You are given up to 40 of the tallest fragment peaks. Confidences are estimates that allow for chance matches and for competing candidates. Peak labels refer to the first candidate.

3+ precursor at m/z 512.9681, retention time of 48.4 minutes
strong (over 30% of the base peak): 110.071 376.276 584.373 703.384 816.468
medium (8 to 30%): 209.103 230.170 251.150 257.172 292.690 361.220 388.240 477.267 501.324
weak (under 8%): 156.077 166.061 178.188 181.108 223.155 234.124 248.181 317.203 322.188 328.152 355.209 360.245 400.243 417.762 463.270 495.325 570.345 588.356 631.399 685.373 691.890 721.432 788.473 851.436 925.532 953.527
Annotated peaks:
m/z 110.071: Imm-H
m/z 181.108: internal HA-CO
m/z 209.103: internal HA
m/z 223.155: internal LH-CO
m/z 230.170: intact tag
m/z 251.150: internal LH
m/z 257.172: y2 2+
m/z 292.690: y3 2+
m/z 317.203: b1
m/z 322.188: internal LHA
m/z 360.245: a2
m/z 361.220: y4 2+
m/z 376.276: y1
m/z 388.240: b2
m/z 417.762: y5 2+
m/z 477.267: b7 2+
m/z 495.325: y2-H2O
m/z 501.324: b3
m/z 570.345: b4-H2O
m/z 584.373: y3
m/z 588.356: b4
m/z 685.373: b5-H2O
m/z 703.384: b5
m/z 721.432: y4
m/z 788.473: a6
m/z 816.468: b6
m/z 925.532: a7
m/z 953.527: b7
Rank 1: (+229.16)-SALSDLHAHK(+229.16)
Estimated confidence: 99%
Molecular formula: C62[13C]8H115N17[15N]2O19
Precursor mass error: -0.1 ppm
Matched intensity: 92%
From protein: Hemoglobin subunit alpha (HBA1, P69905)
Protein positions: 82-91
Observed mass: 1535.882 Da
Residues the ladder does not order: none

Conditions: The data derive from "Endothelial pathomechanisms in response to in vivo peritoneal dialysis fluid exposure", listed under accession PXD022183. Species sampled: Homo sapiens. The peptides result from digestion with trypsin. Fragment spectra were generated by HCD and measured on Q Exactive.